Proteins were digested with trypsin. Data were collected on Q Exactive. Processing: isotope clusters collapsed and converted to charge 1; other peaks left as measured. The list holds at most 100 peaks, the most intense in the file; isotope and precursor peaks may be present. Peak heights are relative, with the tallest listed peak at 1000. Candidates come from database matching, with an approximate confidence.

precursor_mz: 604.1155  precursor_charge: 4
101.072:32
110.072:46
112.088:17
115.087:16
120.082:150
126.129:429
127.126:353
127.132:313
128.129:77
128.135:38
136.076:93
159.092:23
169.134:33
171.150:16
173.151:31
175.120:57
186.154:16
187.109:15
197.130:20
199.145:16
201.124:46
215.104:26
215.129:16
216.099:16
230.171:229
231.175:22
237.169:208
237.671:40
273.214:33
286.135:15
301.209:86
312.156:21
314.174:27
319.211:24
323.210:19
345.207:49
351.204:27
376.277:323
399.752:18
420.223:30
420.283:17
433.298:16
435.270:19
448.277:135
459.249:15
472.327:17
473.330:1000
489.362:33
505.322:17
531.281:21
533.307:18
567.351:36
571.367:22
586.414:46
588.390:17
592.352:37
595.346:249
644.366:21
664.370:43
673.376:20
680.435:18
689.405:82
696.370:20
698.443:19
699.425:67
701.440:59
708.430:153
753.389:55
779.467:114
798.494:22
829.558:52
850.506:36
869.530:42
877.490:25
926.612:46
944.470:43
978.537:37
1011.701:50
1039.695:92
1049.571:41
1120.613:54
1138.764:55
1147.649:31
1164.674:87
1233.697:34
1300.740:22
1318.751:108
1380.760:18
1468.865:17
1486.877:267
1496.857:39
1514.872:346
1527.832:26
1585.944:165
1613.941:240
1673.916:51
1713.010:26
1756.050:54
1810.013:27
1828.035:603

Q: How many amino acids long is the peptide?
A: A total of 19 residues.

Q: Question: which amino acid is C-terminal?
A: K (lysine).

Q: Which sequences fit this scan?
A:
  [TMT6plex]-AFFIAATGRPGPVVVDIPK[TMT6plex] | 0.99

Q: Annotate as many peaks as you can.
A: y(2) at 473.330 | b(16) at 1828.035 | reporter at 126.129 | reporter at 127.126 | b(13) at 1514.872 | y(1) at 376.277 | reporter at 127.132 | a(13) at 1486.877 | b(3) at 595.346 | b(14) at 1613.941 | tag ion at 230.171 | y(2)++ at 237.169 | a(14) at 1585.944 | b(4) at 708.430 | imm(F) at 120.082 | b(2) at 448.277 | b(5) at 779.467 | b(11) at 1318.751 | b(9) at 1164.674 | b(1) at 301.209 | reporter at 128.129 | y(4) at 701.440 | y(3) at 586.414 | y(2)++ isotope at 237.671 | b(13)-H2O at 1496.857 | reporter at 128.135 | b(6) at 850.506 | a(3) at 567.351 | a(1) at 273.214 | internal PV-CO at 169.134 | b(9)-NH3 at 1147.649 | internal VVD at 314.174 | internal PGPV at 351.204 | b(16)-H2O at 1810.013 | b(15) at 1713.010 | internal VD at 215.104 | b(11)-H2O at 1300.740 | tag ion isotope at 231.175 | internal PV at 197.130 | a(4) at 680.435 | imm(R-NH3) at 112.088 | a(2) at 420.283 | internal VV at 199.145 | internal VV-CO at 171.150 | internal VD-CO at 187.109

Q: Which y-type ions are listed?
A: y1, y2, y3 and y4.

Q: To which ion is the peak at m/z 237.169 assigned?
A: The peak at m/z 237.169 is the ion y(2)++, which here means the last 2 residues (PK), charge 2+.

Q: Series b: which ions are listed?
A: b1, b2, b3, b4, b5, b6, b9, b11, b13, b14, b15 and b16.

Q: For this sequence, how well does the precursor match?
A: A theoretical m/z of 604.1147 puts the error at +1.2 ppm.